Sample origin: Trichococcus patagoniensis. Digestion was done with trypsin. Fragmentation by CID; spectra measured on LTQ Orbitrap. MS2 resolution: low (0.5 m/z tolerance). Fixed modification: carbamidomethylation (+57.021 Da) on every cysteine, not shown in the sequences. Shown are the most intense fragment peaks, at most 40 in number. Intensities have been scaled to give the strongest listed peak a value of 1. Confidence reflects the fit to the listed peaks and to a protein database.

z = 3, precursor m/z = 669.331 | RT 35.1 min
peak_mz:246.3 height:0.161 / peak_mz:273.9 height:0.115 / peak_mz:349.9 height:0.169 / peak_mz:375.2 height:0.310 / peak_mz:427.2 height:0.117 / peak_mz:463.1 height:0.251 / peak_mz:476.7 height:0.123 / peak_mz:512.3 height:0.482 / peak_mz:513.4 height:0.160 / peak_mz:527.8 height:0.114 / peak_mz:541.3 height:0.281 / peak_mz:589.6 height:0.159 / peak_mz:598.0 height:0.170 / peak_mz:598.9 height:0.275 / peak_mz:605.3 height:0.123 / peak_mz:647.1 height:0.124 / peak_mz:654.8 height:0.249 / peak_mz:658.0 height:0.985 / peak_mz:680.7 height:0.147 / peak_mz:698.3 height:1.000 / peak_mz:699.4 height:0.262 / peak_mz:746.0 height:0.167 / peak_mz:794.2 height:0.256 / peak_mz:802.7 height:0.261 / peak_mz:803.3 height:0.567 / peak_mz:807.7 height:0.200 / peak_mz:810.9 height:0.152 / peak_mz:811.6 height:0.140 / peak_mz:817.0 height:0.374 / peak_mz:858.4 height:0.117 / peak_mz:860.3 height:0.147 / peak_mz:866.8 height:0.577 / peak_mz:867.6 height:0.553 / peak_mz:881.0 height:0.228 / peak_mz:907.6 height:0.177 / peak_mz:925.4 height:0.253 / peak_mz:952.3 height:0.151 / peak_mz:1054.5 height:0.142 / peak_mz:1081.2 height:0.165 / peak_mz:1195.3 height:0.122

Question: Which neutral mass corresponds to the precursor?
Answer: The m/z less the proton mass (1.00728), all multiplied by 3, is 2004.971 Da.

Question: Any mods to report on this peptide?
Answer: None.

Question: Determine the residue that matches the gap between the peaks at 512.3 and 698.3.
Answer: The gap comes to 186.0. The residue that fits is tryptophan (W), residue mass 186.1.

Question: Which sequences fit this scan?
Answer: CIKNMYAAENIWHSIR (0.99)

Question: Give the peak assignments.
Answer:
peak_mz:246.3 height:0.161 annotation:unknown / peak_mz:273.9 height:0.115 annotation:unknown / peak_mz:349.9 height:0.169 annotation:y5++ / peak_mz:375.2 height:0.310 annotation:y3+ / peak_mz:427.2 height:0.117 annotation:unknown / peak_mz:463.1 height:0.251 annotation:y7++ / peak_mz:476.7 height:0.123 annotation:b8++ / peak_mz:512.3 height:0.482 annotation:y4+ / peak_mz:513.4 height:0.160 annotation:y4+ isotope / peak_mz:527.8 height:0.114 annotation:y8++ / peak_mz:541.3 height:0.281 annotation:b9++ / peak_mz:589.6 height:0.159 annotation:unknown / peak_mz:598.0 height:0.170 annotation:unknown / peak_mz:598.9 height:0.275 annotation:y10++ / peak_mz:605.3 height:0.123 annotation:unknown / peak_mz:647.1 height:0.124 annotation:b5+ / peak_mz:654.8 height:0.249 annotation:b11++ / peak_mz:658.0 height:0.985 annotation:unknown / peak_mz:680.7 height:0.147 annotation:y11++ / peak_mz:698.3 height:1.000 annotation:y5+ / peak_mz:699.4 height:0.262 annotation:y5+ isotope / peak_mz:746.0 height:0.167 annotation:y12++ / peak_mz:794.2 height:0.256 annotation:unknown / peak_mz:802.7 height:0.261 annotation:unknown / peak_mz:803.3 height:0.567 annotation:y13++ / peak_mz:807.7 height:0.200 annotation:unknown / peak_mz:810.9 height:0.152 annotation:unknown / peak_mz:811.6 height:0.140 annotation:unknown / peak_mz:817.0 height:0.374 annotation:unknown / peak_mz:858.4 height:0.117 annotation:unknown / peak_mz:860.3 height:0.147 annotation:b14++ / peak_mz:866.8 height:0.577 annotation:y14++ / peak_mz:867.6 height:0.553 annotation:unknown / peak_mz:881.0 height:0.228 annotation:unknown / peak_mz:907.6 height:0.177 annotation:b15-H2O++ / peak_mz:925.4 height:0.253 annotation:y7+ / peak_mz:952.3 height:0.151 annotation:b8+ / peak_mz:1054.5 height:0.142 annotation:y8+ / peak_mz:1081.2 height:0.165 annotation:unknown / peak_mz:1195.3 height:0.122 annotation:unknown

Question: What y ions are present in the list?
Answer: y3, y4, y5, y7, y8, y10, y11, y12, y13 and y14.

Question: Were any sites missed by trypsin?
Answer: 1 missed: after K3.

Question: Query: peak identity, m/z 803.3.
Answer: The signal at m/z 803.3 is annotated y13++: the last 13 residues (NMYAAENIWHSIR), charge 2+.